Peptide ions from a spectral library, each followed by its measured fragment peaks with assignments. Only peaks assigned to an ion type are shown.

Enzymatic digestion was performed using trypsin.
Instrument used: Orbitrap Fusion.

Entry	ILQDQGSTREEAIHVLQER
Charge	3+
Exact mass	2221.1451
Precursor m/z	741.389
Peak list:
157.133   120 (int. AI-CO), 175.118   81 (y1), 185.128   79 (int. AI), 199.180   323 (a2), 227.175   145 (b2),
391.219   226 (y6++), 545.304   214 (y4), 644.373   214 (y5), 666.001   354 (y17+++), 703.693   312 (y18+++),
735.382   86 (prec-H2O+++), 735.716   165 (prec-NH3+++), 781.430   293 (y6), 789.896   112 (b14++), 790.398   152 (b14++ M+1),
812.923   336 (y14++), 839.428   115 (b15++), 876.953   399 (y15++), 934.466   657 (y16++), 989.493   83 (y17-H2O++),
989.985   330 (y17-NH3++), 998.495   999 (y17++), 1055.036   250 (y18++), 1328.645   95 (b12), 1441.724   149 (b13)
//
Match confidence: 99%

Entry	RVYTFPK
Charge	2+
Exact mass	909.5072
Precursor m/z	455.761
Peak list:
101.107   29 (imm(K)), 120.080   195 (imm(F)), 129.102   167 (y1-H2O), 130.086   27 (y1-NH3), 147.112   129 (y1),
226.154   252 (y2-H2O), 227.138   28 (y2-NH3), 244.165   845 (y2), 325.177   16 (b5-H2O++), 391.235   49 (y3),
419.239   41 (b3), 446.755   42 (prec-H2O++), 447.250   76 (prec-NH3++), 492.290   38 (a4), 502.277   83 (b4-H2O),
520.287   284 (b4), 639.360   483 (a5), 649.345   62 (b5-H2O), 655.343   16 (y5), 667.354   999 (b5),
754.410   14 (y6)
//
Match confidence: 99%

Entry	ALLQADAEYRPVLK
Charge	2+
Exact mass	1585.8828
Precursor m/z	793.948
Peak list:
147.112   167 (y1), 157.132   350 (a2), 185.127   512 (b2), 242.148   339 (int. LQ), 260.195   152 (y2),
298.211   283 (b3), 313.185   104 (int. LQA), 426.269   137 (b4), 456.317   220 (y4), 497.306   117 (b5),
612.420   162 (y5), 636.336   155 (y11-H2O++), 636.835   267 (y11-NH3++), 645.345   446 (y11++), 701.887   738 (y12++),
758.433   138 (y13++), 775.480   365 (y6), 785.431   176 (prec-NH3++), 904.526   240 (y7), 975.558   512 (y8),
1090.588   716 (y9), 1131.572   239 (b10), 1144.595   115 (y10-NH3), 1161.623   999 (y10), 1272.658   106 (y11-NH3),
1273.656   110 (y11-NH3 M+1), 1289.683   432 (y11), 1327.705   109 (b12), 1402.761   105 (y12)
//
Match confidence: 99%

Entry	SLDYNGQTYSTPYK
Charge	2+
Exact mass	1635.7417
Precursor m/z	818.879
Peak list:
136.075   200 (imm(Y)), 147.112   130 (y1), 173.128   999 (a2), 201.123   479 (b2), 229.118   82 (int. LD),
251.103   342 (int. YS), 261.123   78 (int. PY), 279.099   95 (int. DY), 310.176   147 (y2), 316.151   911 (b3),
407.230   930 (y3), 451.221   137 (a4), 479.212   101 (b4), 508.277   289 (y4), 576.235   137 (b5-NH3),
595.311   333 (y5), 633.255   98 (b6-NH3), 758.373   270 (y6), 859.422   635 (y7), 987.482   203 (y8),
1044.503   732 (y9), 1158.545   634 (y10), 1321.601   205 (y11), 1436.631   229 (y12), 1437.641   242 (y12 M+1)
//
Match confidence: 99%